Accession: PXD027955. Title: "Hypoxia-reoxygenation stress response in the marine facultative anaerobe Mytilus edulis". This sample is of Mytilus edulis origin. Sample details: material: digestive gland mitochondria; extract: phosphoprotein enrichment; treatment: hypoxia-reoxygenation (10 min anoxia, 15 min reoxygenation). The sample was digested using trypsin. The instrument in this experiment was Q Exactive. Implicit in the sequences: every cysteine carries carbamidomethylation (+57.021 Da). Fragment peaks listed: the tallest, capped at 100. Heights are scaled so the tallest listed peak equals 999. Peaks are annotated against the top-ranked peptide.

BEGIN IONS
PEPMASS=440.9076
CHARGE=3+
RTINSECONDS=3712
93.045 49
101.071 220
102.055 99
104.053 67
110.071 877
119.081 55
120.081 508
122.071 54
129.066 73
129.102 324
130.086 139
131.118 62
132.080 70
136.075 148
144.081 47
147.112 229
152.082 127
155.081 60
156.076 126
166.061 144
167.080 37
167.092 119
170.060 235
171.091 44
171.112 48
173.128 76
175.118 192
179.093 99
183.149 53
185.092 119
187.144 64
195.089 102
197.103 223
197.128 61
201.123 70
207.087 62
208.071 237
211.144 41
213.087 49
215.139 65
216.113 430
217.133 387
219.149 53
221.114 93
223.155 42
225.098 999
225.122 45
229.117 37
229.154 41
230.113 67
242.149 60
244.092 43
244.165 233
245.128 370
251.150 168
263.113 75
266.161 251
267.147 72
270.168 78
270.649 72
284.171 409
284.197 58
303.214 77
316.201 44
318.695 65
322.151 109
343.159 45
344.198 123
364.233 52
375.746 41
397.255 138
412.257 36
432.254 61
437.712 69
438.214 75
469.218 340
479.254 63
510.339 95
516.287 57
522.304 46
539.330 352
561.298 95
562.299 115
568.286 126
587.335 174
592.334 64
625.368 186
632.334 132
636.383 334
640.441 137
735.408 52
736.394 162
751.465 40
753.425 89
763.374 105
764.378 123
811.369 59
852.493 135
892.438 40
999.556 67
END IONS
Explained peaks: y1+ at 147.112, y2+ at 284.171, y3+ at 397.255, y4+ at 510.339, y5+ at 625.368, y6+ at 753.425, y7+ at 852.493, y8+ at 999.556, b2+ at 225.098, b3+ at 322.151, b4+ at 469.218, b5+ at 568.286, b7+ at 811.369, y1-H2O+ at 129.102, y1-NH3+ at 130.086, y2-H2O+ at 266.161, y2-NH3+ at 267.147, y6-H2O+ at 735.408, y6-NH3+ at 736.394, b2-H2O+ at 207.087, a2+ at 197.103, internal VQD at 343.159, internal PFV at 344.198, internal LLH at 364.233, imm Q at 101.071, imm H at 110.071, imm F at 120.081
Proposed sequence: SHPFVQDLLHK
How sure: 99%
Mods: none
Chemical formula: C61H93N17O16
Calculated mass: 1319.6986 Da
Error: +1.8 ppm
Cleavages seen: 9 of 10
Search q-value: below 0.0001
Protein: Coatomer subunit epsilon (MEDL_60325, A0A8S3V1B0)
Taxon: Mytilus edulis
Precursor neutral mass: 1319.701 Da
Order not shown by the fragments: S1-H2
Likely co-fragmented peptide: DPLTQMAEEKR [z=3] - y1+ at 175.118, b2+ at 213.087, y2+ at 303.214, y3+ at 432.254, y4+ at 561.298, y5+ at 632.334, y6+ at 763.374